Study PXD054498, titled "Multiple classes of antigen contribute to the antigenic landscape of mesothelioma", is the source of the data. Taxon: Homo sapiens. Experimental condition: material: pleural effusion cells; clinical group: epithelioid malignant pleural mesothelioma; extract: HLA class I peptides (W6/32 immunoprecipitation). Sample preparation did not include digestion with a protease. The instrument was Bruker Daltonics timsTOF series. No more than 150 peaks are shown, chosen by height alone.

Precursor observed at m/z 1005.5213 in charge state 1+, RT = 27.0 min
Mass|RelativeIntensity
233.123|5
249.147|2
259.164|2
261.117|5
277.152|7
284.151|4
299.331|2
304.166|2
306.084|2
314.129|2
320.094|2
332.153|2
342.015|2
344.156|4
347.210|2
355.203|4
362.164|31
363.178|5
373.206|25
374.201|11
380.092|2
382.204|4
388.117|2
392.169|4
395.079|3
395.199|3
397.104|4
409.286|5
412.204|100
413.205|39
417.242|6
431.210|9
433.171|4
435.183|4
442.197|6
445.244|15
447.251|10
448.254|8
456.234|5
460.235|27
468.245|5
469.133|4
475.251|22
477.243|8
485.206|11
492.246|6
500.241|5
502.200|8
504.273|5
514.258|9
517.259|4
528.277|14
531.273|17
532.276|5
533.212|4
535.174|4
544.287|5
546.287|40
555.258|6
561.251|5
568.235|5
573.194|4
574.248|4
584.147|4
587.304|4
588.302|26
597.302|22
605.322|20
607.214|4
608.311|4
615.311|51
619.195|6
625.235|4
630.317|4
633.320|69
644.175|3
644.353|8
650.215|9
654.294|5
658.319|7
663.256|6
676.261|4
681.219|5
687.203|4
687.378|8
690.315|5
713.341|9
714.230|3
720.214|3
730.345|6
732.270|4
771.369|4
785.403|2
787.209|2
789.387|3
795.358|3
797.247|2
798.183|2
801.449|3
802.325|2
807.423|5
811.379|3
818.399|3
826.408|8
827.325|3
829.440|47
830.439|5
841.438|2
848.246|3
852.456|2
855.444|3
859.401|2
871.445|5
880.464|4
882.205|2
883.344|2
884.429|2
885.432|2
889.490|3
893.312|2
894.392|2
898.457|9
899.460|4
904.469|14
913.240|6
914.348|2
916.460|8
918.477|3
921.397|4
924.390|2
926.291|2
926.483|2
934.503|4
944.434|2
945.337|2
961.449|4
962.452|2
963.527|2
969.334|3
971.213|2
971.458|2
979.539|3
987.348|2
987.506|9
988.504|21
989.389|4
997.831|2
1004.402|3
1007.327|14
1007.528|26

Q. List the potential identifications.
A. TPYIASPVSA (prob. 99%)

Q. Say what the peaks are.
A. 233.123 = int(PY-CO), 261.117 = int(PY), 277.152 = int(YI), 362.164 = b3, 373.206 = y4, 374.201 = int(PYI), 445.244 = int(PYIA), 447.251 = a4, 460.235 = y5, 475.251 = b4, 528.277 = b5-H2O, 531.273 = y6, 532.276 = int(PYIAS), 546.287 = b5, 605.322 = a6, 615.311 = b6-H2O, 633.320 = b6, 644.353 = y7, 801.449 = a8, 807.423 = y8, 829.440 = b8, 830.439 = b8 13C, 898.457 = b9-H2O, 899.460 = b9-H2O 13C, 904.469 = y9, 916.460 = b9, 987.506 = prec-H2O, 988.504 = prec-NH3

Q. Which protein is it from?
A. RNA-binding motif, single-stranded-interacting protein 1 (RBMS1, P29558), residues 289 to 298.

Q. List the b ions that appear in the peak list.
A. b3, b4, b5, b6, b8 and b9.

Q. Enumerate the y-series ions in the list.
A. y4, y5, y6, y7, y8 and y9.